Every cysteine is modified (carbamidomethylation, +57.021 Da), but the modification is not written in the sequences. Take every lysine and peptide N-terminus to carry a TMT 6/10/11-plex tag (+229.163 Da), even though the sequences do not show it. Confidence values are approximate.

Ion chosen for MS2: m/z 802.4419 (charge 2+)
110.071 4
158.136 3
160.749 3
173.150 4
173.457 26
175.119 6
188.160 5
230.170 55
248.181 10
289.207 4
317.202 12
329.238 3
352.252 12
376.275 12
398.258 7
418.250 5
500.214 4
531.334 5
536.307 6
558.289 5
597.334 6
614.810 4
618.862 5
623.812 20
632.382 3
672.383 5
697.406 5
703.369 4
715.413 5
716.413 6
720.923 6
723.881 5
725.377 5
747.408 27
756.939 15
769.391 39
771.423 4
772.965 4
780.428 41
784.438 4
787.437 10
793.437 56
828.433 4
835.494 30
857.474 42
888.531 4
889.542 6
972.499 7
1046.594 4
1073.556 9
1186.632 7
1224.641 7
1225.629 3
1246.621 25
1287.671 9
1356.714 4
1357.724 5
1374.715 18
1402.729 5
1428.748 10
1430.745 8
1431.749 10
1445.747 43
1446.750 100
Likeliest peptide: STLTDSLVCK + a sodium ion in place of a proton (+21.982 Da) (site open), probability 90%
From protein: Elongation factor 2 (EEF2, P13639)
Residues: 33-42
Ions assigned: 376.275 -> y1, 536.307 -> y2, 835.494 -> y5, 972.499 -> y6, 1073.556 -> y7, 1186.632 -> y8, 1287.671 -> y9, 317.202 -> b1, 418.250 -> b2, 531.334 -> b3, 632.382 -> b4, 769.391 -> b5, 289.207 -> a1, 793.437 -> prec-H2O^2, 230.170 -> whole tag

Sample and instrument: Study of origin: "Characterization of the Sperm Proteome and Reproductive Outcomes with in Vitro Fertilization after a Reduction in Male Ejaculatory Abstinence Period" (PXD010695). Sampled organism(s): Homo sapiens. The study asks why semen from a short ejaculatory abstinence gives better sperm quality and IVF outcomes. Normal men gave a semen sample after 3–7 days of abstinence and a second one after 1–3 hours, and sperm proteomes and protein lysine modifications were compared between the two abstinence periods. Experimental condition: material: sperm from semen; clinical group: normal. The peptides result from digestion with trypsin. Acquired on Orbitrap Fusion with HCD.